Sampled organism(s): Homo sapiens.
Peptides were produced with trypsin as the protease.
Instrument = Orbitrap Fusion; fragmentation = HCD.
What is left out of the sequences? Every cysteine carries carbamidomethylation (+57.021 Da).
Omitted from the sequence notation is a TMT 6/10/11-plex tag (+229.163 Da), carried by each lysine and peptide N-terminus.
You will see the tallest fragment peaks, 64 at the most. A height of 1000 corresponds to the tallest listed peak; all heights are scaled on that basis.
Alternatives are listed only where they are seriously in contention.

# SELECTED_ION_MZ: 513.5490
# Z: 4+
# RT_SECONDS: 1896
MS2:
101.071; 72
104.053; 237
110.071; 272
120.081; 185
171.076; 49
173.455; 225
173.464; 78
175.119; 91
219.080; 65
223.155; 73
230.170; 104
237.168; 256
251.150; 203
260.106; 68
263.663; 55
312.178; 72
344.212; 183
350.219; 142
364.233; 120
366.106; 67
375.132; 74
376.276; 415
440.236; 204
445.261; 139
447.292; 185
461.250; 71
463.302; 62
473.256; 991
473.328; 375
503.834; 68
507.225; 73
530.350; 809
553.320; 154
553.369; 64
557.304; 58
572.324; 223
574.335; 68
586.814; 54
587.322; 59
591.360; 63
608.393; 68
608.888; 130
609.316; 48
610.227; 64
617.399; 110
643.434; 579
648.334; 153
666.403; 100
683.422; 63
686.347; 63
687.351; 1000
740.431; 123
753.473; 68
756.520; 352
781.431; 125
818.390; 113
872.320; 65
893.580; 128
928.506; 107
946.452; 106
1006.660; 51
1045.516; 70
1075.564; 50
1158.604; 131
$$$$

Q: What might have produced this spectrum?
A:
1) NEVDMQVLHLLGPK, near certain

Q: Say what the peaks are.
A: 101.071 = Imm-Q | 104.053 = Imm-M | 110.071 = Imm-H | 223.155 = internal LH-CO | 230.170 = intact tag | 237.168 = y(2)^2 | 251.150 = internal LH | 260.106 = internal MQ | 344.212 = b(1) | 350.219 = internal VLH | 364.233 = internal LHL | 375.132 = internal DMQ | 376.276 = y(1) | 445.261 = a(2) | 447.292 = y(6)^2 | 463.302 = internal VLHL | 473.256 = b(2) | 473.328 = y(2) | 503.834 = y(7)^2 | 530.350 = y(3) | 553.369 = y(8)^2 | 572.324 = b(3) | 608.888 = y(9)-NH3^2 | 617.399 = y(9)^2 | 643.434 = y(4) | 648.334 = b(9)^2 | 687.351 = b(4) | 740.431 = y(11)^2 | 756.520 = y(5) | 818.390 = b(5) | 893.580 = y(6) | 946.452 = b(6) | 1006.660 = y(7) | 1045.516 = b(7) | 1158.604 = b(8)

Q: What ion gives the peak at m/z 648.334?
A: m/z 648.334 is labelled b(9)^2, which refers to the first 9 residues (NEVDMQVLH), charge 2+.

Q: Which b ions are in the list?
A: b1, b2, b3, b4, b5, b6, b7, b8 and b9.

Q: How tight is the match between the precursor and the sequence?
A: The calculated m/z equals 513.5485; accordingly, the error equals +0.9 ppm.

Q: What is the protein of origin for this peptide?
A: Glutamine--tRNA ligase (QARS1, P47897), residues 167 to 180.